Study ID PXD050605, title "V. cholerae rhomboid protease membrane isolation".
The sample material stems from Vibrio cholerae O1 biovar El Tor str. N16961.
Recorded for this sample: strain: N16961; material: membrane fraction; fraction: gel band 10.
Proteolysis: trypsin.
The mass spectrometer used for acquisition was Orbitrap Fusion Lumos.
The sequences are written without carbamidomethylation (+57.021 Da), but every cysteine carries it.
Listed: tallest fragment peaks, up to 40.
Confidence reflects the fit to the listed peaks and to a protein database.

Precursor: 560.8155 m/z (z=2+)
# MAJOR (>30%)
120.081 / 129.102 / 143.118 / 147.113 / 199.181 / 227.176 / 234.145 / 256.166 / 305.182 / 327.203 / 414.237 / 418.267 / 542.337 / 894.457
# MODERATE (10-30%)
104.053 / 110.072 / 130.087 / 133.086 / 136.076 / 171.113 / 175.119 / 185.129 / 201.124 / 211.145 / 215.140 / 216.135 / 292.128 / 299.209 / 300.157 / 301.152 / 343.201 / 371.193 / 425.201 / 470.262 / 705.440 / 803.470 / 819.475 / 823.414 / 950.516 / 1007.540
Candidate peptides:
  GLMNIQFAVK (90%)
Modified residues: none; Calculated monoisotopic mass: 1119.6111 Da; Error: +4.8 ppm; Share of listed intensity explained: 24%; Protein: Carbamoyl phosphate synthase large chain (carB, Q9KPH9); Residues: 823-832; Species: Vibrio cholerae; Precursor neutral mass: 1119.616 Da
Matched peaks:
| m/z | ion |
|---|---|
| 120.081 | imm(F) |
| 147.113 | y1 |
| 129.102 | y1-H2O |
| 143.118 | a2 |
| 819.475 | y7 |
| 104.053 | imm(M) |
| 171.113 | b2 |
| 950.516 | y8 |
| 705.440 | y6 |
| 299.209 | y3-H2O |
| 130.087 | y1-NH3 |